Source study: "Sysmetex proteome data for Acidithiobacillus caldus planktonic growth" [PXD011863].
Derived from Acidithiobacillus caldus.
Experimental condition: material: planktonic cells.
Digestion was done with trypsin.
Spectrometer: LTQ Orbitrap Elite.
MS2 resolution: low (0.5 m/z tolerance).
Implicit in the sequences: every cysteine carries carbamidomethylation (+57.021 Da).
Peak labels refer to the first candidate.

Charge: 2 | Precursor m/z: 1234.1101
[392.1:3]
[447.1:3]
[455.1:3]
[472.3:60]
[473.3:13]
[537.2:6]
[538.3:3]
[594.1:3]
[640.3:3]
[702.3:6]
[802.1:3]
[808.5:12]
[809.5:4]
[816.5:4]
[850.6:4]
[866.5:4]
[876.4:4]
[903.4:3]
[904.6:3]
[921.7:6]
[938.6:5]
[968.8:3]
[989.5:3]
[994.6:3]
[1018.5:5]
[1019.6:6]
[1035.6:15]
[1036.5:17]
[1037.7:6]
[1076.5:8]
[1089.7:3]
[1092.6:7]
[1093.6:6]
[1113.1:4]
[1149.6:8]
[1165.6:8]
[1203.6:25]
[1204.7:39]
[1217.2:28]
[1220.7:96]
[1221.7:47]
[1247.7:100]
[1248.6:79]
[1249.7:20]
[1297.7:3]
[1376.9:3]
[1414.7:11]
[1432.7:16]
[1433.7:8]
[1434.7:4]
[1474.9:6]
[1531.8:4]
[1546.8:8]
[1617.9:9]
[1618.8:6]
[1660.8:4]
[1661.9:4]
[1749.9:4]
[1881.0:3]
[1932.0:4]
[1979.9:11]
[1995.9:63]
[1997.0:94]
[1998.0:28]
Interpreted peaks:
472.3,y(4)
473.3,y(4) M+1
537.2,b(4)
802.1,b(14)++
850.6,b(7)
903.4,b(8)-H2O
921.7,b(8)
1018.5,b(9)-NH3
1035.6,b(9)
1092.6,y(9)
1093.6,y(9) M+1
1165.6,y(20)++
1203.6,y(10)-NH3
1220.7,y(10)
1221.7,y(10) M+1
1247.7,b(11)
1248.6,b(11) M+1
1414.7,y(12)-H2O
1432.7,y(12)
1433.7,y(12) M+1
1474.9,b(13)
1546.8,y(13)
1617.9,y(14)
1618.8,y(14) M+1
1749.9,b(15)
1881.0,b(16)
1995.9,b(17)
1997.0,b(17) M+1
Suggested sequence: HRNETVLANPDQVQFMDISPR (99%)
Modified residues: none
Monoisotopic mass: 2466.2074 Da
Mass error: -0.7 ppm
Bond coverage: 12 of 20
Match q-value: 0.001
Observed mass: 2466.206 Da